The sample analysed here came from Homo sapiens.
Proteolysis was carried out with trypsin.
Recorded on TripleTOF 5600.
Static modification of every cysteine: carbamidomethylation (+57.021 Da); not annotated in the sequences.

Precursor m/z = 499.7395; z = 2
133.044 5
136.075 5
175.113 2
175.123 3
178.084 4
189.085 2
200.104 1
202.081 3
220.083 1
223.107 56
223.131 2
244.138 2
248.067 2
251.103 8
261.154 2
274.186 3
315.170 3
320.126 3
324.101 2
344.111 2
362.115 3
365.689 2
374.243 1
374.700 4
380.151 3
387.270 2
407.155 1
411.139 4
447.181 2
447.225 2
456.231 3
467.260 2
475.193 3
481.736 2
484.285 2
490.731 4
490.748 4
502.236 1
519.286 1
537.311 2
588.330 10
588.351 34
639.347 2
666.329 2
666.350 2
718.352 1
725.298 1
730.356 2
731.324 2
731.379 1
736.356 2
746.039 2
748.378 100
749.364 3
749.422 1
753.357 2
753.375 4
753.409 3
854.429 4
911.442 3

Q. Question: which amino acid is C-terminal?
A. R, that is, arginine.

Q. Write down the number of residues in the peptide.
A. Length: 8 residues.

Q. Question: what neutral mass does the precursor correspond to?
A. 997.464 Da, i.e. (m/z − 1.00728) × 2.

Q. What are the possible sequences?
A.
  SYCSNLVR | 95%

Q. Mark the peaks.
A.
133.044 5 imm. C(cam)
136.075 5 imm. Y
175.113 2 ?
175.123 3 ?
178.084 4 ?
189.085 2 ?
200.104 1 ?
202.081 3 SN internal
220.083 1 ?
223.107 56 a2
223.131 2 ?
244.138 2 ?
248.067 2 ?
251.103 8 b2
261.154 2 ?
274.186 3 y2
315.170 3 SNL internal
320.126 3 ?
324.101 2 YC internal
344.111 2 ?
362.115 3 CSN internal
365.689 2 y6-H2O++
374.243 1 ?
374.700 4 y6++
380.151 3 ?
387.270 2 y3
407.155 1 ?
411.139 4 b3
447.181 2 ?
447.225 2 y7-H2O++
456.231 3 y7++
467.260 2 ?
475.193 3 ?
481.736 2 ?
484.285 2 y4-NH3
490.731 4 p-H2O++
490.748 4 ?
502.236 1 ?
519.286 1 ?
537.311 2 ?
588.330 10 ?
588.351 34 y5
639.347 2 ?
666.329 2 ?
666.350 2 ?
718.352 1 ?
725.298 1 b6
730.356 2 y6-H2O
731.324 2 ?
731.379 1 ?
736.356 2 ?
746.039 2 ?
748.378 100 y6
749.364 3 ?
749.422 1 ?
753.357 2 ?
753.375 4 ?
753.409 3 ?
854.429 4 ?
911.442 3 y7

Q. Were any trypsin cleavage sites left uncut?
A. None present.

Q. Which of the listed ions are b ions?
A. b2, b3 and b6.

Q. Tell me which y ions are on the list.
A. y2, y3, y5, y6 and y7.

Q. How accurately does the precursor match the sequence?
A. The theoretical value, m/z 499.7398, yields a relative error of -0.7 ppm.